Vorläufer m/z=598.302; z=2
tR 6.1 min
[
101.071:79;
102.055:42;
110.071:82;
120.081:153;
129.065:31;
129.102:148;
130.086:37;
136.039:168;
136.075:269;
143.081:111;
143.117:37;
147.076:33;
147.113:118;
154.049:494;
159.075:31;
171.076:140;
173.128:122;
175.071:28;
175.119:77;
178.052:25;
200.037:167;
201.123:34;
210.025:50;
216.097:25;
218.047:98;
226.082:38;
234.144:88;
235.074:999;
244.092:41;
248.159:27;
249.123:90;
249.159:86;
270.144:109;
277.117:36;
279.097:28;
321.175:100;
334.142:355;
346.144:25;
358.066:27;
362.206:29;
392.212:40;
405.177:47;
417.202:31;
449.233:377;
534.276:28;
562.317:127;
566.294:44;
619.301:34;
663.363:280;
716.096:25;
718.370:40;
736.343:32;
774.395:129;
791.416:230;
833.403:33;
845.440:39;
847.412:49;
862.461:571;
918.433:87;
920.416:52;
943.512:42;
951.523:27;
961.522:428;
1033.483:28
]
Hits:
1) SM[+15.9949]VAQTIGASSK	very strong
Elemental formula: C48H86N14O19S; Calculated mass: 1194.5914 Da; Species: Dictyostelium discoideum; Measured neutral mass: 1194.589 Da
Peak labels: imm Q 101.071, int(GA) 129.065, y(1)-H2O 129.102, y(1)-NH3 130.086, int(SS-CO) 147.076, y(1) 147.113, int(AS) 159.075, b(2)-CH4SO 171.076, int(SS) 175.071, int(GAS) 216.097, y(2) 234.144, b(2) 235.074, b(3)-CH4SO 270.144, y(3) 321.175, b(3) 334.142, y(4) 392.212, b(4) 405.177, y(5) 449.233, y(6) 562.317, y(7) 663.363, y(8)-NH3 774.395, y(8) 791.416, y(9)-NH3 845.440, y(9) 862.461, y(10)-H2O 943.512, y(10) 961.522

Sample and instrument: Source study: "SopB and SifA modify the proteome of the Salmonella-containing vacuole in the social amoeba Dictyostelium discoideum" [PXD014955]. The study's record names Dictyostelium discoideum and Salmonella enterica subsp. enterica serovar Typhimurium str. 14028S. Vacuole-enriched fractions run on NuPAGE 4-12% gel, each lane cut into 10 slices, reduced, alkylated, in-gel trypsin digestion, C18 desalting; nano-LC (EASY-nLC 1000, 15 cm C18, 30 min gradient) on Q Exactive Plus, DDA top-10 HCD. Experimental condition: fraction: gel slice 2. Enzyme used for proteolysis: trypsin. Fragmentation: HCD.